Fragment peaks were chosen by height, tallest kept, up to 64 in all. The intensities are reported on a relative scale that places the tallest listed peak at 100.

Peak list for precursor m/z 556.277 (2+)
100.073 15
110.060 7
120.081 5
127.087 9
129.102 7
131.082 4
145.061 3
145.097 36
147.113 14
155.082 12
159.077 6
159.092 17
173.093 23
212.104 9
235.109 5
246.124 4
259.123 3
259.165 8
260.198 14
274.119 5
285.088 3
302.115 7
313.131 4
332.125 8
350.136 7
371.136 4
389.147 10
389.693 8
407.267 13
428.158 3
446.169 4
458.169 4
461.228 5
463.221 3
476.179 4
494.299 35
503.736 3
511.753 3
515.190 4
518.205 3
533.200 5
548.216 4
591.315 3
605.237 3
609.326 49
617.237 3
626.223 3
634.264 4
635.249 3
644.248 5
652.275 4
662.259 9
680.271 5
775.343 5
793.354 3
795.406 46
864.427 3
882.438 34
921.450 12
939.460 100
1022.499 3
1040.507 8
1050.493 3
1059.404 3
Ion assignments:
| m/z | ion |
|---|---|
| 147.113 | y1 |
| 260.198 | y2 |
| 407.267 | y3 |
| 494.299 | y4 |
| 609.326 | y5 |
| 795.406 | y6 |
| 882.438 | y7 |
| 939.460 | y8 |
| 1040.507 | y9 |
| 173.093 | b2 |
| 129.102 | y1-18 |
| 591.315 | y5-18 |
| 389.693 | y6-17(2+) |
| 864.427 | y7-18 |
| 921.450 | y8-18 |
| 461.228 | y8-18(2+) |
| 1022.499 | y9-18 |
| 511.753 | y9-18(2+) |
| 155.082 | b2-18 |
| 212.104 | b3-18 |
| 145.097 | a2 |
| 131.082 | int. TG-28 |
| 145.061 | int. GS |
| 159.077 | int. TG |
| 235.109 | int. SF |
| 246.124 | int. SW-28 |
| 274.119 | int. SW |
| 302.115 | int. WD |
| 332.125 | int. DSF-18 |
| 350.136 | int. DSF |
| 371.136 | int. SWD-18 |
| 389.147 | int. SWD |
| 446.169 | int. GSWD |
| 463.221 | int. DSFL |
| 476.179 | int. SWDS |
| 120.081 | imm(F) |
| 159.092 | imm(W) |
Putative IDs:
- ATGSWDSFLK, 99%
Modifications: none; Chemical formula: C51H74N12O16; Intensity explained: 81%; Cleavages seen: 9 of 9; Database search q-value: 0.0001; Precursor neutral mass: 1110.539 Da

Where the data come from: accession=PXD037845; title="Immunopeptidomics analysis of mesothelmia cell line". Derived from Homo sapiens. These peptides were analyzed without prior protease digestion. MS instrument: Orbitrap Fusion.